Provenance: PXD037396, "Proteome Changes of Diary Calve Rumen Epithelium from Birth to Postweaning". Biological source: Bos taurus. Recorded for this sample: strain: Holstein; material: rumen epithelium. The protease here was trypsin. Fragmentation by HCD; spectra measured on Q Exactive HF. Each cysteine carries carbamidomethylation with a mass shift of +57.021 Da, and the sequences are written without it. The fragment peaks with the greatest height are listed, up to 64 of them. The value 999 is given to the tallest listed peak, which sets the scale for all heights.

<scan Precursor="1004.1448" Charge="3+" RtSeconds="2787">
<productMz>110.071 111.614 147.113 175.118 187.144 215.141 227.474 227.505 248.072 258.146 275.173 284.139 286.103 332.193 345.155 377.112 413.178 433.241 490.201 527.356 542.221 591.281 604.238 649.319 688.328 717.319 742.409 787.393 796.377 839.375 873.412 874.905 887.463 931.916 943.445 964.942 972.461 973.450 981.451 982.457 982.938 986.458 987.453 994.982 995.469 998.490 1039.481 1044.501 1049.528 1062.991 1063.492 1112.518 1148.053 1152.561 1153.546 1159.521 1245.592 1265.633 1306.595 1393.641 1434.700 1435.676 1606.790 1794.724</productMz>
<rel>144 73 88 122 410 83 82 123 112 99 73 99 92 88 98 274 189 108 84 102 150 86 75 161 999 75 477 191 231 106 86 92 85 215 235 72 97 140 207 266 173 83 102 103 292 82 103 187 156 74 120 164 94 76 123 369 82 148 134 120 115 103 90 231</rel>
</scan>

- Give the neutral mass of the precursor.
  By the relation M = (m/z − 1.00728) × 3, M is 3009.413 Da.

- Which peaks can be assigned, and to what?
  147.113  y1
591.281  y4
688.328  y5
787.393  y6
1049.528  y8
873.412  y14²⁺
248.072  b2
377.112  b3
490.201  b4
604.238  b5
717.319  b6
1039.481  b9
1152.561  b10
1265.633  b11
839.375  b14²⁺
874.905  b15²⁺
931.916  b16²⁺
981.451  b17²⁺
1062.991  b18²⁺
1112.518  b19²⁺
258.146  y2-H2O
1245.592  y10-NH3
972.461  b17-H2O²⁺
1153.546  b20-NH3²⁺
110.071  Imm-H
1063.492  b18²⁺ isotope

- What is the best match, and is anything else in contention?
  1) SCEINIHGQILHCDANVYVVPWEEK (0.99)